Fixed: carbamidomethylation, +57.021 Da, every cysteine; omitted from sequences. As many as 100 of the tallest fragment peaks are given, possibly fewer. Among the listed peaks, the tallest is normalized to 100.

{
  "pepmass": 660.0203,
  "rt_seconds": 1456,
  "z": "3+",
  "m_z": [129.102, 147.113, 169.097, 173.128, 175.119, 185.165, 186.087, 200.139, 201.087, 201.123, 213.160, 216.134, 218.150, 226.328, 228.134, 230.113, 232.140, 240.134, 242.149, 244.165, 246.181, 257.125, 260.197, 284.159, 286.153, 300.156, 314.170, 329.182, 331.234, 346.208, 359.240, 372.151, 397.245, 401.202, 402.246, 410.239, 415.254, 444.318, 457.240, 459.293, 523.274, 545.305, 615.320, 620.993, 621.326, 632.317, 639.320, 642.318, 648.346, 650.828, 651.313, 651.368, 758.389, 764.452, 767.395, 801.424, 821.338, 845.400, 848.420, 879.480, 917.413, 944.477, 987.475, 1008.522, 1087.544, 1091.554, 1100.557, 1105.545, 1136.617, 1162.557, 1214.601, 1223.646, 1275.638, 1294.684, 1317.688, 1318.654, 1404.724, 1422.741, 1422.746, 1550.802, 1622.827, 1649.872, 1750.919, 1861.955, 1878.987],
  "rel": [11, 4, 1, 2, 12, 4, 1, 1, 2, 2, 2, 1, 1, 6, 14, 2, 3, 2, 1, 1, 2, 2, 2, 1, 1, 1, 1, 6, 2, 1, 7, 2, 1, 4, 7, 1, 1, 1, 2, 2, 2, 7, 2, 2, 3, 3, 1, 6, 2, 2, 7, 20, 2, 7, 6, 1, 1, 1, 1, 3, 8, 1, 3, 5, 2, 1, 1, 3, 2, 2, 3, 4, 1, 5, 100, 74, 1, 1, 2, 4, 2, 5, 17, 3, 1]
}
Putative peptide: VQTVQQASKEDIPGRGHK [almost certain, 99%]
Modified residues: none
Chemical formula: C83H140N28O28
Theoretical neutral mass: 1977.0392 Da
Mass error: -0.1 ppm
Explained intensity: 28%
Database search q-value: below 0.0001
Protein: Latexin (Lxn, Q64361)
Residues: 35-52
Organism: Rattus norvegicus
Measured neutral mass: 1977.039 Da
Fragment matches:
* 651.368 = y6
* 1750.919 = y16
* 228.134 = b2
* 129.102 = y1-H2O
* 764.452 = y7
* 329.182 = b3
* 767.395 = y14-NH3 2+
* 1649.872 = y15
* 1294.684 = y12
* 1008.522 = y9
* 147.113 = y1
* 1550.802 = y14
* 1223.646 = y11
* 1861.955 = y17-NH3
* 1214.601 = b11
* 879.480 = y8
* 1422.746 = y13
* 1136.617 = y10
* 457.240 = int(QTVQ)
* 1404.724 = y13-H2O
* 200.139 = a2
* 410.239 = b4-H2O
* 1878.987 = y17
Apparently also in the isolation window: RMTEAAAADVQR/2 at m/z 659.83, with y1 175.119, y3 402.246, y8 801.424, b9 917.413, y11 1162.557

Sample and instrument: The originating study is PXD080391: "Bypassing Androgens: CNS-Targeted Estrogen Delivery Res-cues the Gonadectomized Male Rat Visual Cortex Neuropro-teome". The sample was taken from Rattus norvegicus. The sample: strain: Brown Norway; material: visual cortex. Cleavage enzyme: trypsin. The peptides were measured on Orbitrap Exploris 480.